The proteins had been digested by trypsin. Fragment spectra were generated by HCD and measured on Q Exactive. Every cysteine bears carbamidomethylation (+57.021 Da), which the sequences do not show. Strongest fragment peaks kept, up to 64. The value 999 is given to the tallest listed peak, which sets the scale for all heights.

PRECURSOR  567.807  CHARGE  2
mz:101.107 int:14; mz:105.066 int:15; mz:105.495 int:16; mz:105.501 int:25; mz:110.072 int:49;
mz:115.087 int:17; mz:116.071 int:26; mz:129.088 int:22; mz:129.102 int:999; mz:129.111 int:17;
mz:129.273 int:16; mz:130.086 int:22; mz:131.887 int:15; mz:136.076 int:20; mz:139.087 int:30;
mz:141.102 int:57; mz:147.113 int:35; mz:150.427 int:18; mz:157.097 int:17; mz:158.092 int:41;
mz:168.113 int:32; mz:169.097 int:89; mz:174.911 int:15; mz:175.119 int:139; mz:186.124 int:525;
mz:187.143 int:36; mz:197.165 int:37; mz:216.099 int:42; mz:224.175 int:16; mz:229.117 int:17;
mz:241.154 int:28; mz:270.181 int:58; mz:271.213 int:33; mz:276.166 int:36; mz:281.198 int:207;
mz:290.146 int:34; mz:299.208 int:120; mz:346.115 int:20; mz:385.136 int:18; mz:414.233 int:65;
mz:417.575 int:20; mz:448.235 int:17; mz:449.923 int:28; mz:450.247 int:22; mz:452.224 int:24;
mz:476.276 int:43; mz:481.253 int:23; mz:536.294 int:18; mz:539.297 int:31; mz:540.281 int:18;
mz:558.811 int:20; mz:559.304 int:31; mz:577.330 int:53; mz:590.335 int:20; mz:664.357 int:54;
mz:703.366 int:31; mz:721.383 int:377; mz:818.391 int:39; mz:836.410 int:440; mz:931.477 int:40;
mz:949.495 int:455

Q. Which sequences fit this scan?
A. {"GKLDGSTSLTR": "99%"}

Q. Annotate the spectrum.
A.
- Imm-K, 101.107
- y1-NH3, 158.092
- b2-H2O, 168.113
- b2-NH3, 169.097
- y1, 175.119
- b2, 186.124
- int. LD, 229.117
- a3, 271.213
- y2, 276.166
- b3-H2O, 281.198
- b3, 299.208
- b4, 414.233
- y10(2+), 539.297
- b6-H2O, 540.281
- y5, 577.330
- y6, 664.357
- y7-H2O, 703.366
- y7, 721.383
- y8, 836.410
- y9-H2O, 931.477
- y9, 949.495

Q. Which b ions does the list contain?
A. b2, b3 and b4.

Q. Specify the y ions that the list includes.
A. y1, y2, y5, y6, y7, y8, y9 and y10.

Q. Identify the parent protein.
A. Apolipoprotein B-100 (apoba, A0A1S3SQ44), residues 3310 to 3320.